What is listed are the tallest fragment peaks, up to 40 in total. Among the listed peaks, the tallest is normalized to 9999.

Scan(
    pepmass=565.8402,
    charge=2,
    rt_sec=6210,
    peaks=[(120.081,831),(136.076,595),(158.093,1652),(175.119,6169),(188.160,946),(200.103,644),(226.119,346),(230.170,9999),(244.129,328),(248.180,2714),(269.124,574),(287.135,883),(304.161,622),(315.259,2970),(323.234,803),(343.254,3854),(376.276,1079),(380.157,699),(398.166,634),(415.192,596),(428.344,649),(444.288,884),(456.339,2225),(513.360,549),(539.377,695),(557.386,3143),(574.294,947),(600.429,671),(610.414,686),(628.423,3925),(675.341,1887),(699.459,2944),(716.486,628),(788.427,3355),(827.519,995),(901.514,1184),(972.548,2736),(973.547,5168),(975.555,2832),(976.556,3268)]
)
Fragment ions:
175.119	y1 +R
304.161	y2 +E
574.294	y5 +AAQ
675.341	y6 +T
788.427	y7 +I
343.254	b1 +[TMT6plex]-L
456.339	b2 +I
557.386	b3 +T
628.423	b4 +A
699.459	b5 +A
827.519	b6 +Q
158.093	y1-NH3
287.135	y2-NH3
415.192	y3-NH3
539.377	b3-H2O
610.414	b4-H2O
315.259	a1
428.344	a2
600.429	a4
200.103	int AQ
226.119	int TAA-H2O
244.129	int TAA
230.170	whole tag
Proposed sequence: [TMT6plex]-LITAAQER - almost certain, 99%
Molecular formula: C46[13C]4H88N13[15N]O15 | Matched intensity: 66% | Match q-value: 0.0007

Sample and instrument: The biological material was derived from Homo sapiens. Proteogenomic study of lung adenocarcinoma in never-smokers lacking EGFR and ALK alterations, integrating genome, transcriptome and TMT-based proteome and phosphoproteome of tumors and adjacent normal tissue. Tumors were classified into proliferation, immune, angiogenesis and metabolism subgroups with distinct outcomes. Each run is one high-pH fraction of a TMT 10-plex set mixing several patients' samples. Sample conditions: material: lung tissue; clinical group: never-smoker lung adenocarcinoma without EGFR or ALK alteration; extract: tryptic peptides, high-pH reversed-phase fraction, global proteome; fraction: 4. The digestion used trypsin. Spectra from Q Exactive, fragmentation method HCD.